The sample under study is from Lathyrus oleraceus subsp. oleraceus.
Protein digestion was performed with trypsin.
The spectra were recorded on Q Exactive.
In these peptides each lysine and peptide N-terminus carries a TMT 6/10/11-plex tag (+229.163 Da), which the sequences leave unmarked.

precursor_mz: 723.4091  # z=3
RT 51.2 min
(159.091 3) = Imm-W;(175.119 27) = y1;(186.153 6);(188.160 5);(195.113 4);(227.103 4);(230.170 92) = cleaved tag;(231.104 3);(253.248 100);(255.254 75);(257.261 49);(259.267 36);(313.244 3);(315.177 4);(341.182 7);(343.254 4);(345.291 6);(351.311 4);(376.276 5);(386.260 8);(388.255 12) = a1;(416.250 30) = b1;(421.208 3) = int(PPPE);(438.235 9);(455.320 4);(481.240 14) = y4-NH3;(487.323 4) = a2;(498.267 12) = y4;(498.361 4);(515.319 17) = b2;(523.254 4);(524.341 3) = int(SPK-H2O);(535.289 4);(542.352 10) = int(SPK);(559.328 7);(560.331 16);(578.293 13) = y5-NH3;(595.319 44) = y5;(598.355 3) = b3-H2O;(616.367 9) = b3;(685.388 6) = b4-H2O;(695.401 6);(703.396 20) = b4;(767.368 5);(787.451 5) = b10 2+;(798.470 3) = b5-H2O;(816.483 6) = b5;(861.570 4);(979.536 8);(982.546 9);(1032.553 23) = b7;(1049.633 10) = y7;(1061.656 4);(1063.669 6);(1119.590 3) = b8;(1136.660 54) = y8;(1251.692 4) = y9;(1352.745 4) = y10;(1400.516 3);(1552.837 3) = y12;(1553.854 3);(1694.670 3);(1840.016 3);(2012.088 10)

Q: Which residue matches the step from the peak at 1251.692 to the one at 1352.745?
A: The gap amounts to 101.053; the matching residue is threonine (T) at residue mass 101.048.

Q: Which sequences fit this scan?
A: WVTSITDSPKPPPER (99%)

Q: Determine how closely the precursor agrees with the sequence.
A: Error +0.5 ppm vs. calculated m/z 723.4087.

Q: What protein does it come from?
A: Probable 6-phosphogluconolactonase (KIW84_052301, A0A9D4WRB9, Pisum sativum), residues 231 to 245.